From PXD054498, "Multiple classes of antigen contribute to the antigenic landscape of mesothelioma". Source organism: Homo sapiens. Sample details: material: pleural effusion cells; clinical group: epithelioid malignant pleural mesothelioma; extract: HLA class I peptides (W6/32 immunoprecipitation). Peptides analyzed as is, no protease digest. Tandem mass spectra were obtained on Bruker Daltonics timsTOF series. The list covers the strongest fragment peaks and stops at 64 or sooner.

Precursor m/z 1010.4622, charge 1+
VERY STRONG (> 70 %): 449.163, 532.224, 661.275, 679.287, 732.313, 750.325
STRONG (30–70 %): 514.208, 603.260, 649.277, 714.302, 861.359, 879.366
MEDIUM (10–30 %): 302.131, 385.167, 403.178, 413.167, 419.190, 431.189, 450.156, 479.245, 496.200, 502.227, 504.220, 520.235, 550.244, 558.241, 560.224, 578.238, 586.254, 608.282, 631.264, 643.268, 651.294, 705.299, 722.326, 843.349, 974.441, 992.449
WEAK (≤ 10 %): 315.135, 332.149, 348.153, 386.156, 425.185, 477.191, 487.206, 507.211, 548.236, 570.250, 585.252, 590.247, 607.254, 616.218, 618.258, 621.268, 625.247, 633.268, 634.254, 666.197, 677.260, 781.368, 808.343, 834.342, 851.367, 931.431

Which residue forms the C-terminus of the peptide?
Leucine or isoleucine, L/I.

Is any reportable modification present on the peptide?
The answer is no.

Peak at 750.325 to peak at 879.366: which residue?
Taking the difference yields 129.041, in agreement with glutamate (E), residue mass 129.043.

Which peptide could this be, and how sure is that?
- TETAEFAEL 99%

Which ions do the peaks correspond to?
479.245 -> y4, 608.282 -> y5, 403.178 -> b4, 532.224 -> b5, 679.287 -> b6, 750.325 -> b7, 879.366 -> b8, 385.167 -> b4-18, 514.208 -> b5-18, 661.275 -> b6-18, 732.313 -> b7-18, 861.359 -> b8-18, 504.220 -> a5, 651.294 -> a6, 722.326 -> a7, 851.367 -> a8, 992.449 -> prec-18, 302.131 -> internal-ETA, 348.153 -> internal-AEF, 419.190 -> internal-AEFA, 477.191 -> internal-EFAE

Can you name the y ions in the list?
y4 and y5.